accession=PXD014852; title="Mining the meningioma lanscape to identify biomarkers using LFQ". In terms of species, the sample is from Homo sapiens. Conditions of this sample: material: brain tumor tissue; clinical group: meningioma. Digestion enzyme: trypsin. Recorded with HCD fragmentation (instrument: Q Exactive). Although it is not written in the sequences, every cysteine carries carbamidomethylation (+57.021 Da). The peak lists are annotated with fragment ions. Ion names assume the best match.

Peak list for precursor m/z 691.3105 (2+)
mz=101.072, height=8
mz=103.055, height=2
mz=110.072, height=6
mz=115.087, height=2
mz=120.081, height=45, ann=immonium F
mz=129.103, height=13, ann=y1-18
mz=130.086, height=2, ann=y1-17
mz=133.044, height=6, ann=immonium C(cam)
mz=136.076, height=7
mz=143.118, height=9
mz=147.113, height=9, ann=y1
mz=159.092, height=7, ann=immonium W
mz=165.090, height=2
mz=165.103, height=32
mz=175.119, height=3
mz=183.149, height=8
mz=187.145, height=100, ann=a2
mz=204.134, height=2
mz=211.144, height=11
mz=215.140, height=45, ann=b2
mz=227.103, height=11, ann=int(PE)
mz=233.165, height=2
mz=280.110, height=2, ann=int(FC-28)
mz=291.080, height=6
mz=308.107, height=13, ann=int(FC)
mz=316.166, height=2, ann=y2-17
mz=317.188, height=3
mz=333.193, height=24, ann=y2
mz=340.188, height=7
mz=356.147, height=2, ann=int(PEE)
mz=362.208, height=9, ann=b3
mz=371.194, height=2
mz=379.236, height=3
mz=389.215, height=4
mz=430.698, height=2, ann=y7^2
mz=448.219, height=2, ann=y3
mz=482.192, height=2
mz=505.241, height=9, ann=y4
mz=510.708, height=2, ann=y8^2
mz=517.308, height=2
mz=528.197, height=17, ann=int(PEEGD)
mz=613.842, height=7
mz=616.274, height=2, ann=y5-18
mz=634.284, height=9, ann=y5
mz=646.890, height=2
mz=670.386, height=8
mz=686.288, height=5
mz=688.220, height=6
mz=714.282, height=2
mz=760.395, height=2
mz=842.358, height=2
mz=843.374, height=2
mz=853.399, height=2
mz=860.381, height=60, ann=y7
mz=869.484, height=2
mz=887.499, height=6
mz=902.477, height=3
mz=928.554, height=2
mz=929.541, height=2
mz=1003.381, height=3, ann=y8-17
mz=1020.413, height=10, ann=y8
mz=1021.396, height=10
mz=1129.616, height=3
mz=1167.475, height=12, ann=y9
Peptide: TLFCPEEGDWK
Confidence: 99%
PTMs: only the fixed ones | Elemental formula: C62H88N14O20S | Precursor mass error: +3.2 ppm | Matched intensity: 69% | Protein: Microtubule-associated protein 1B (MAP1B, P46821) | Protein positions: 187-197 | Cleavage: one end was not made by the enzyme | Residues the ladder does not order: T1-L2, P5-E6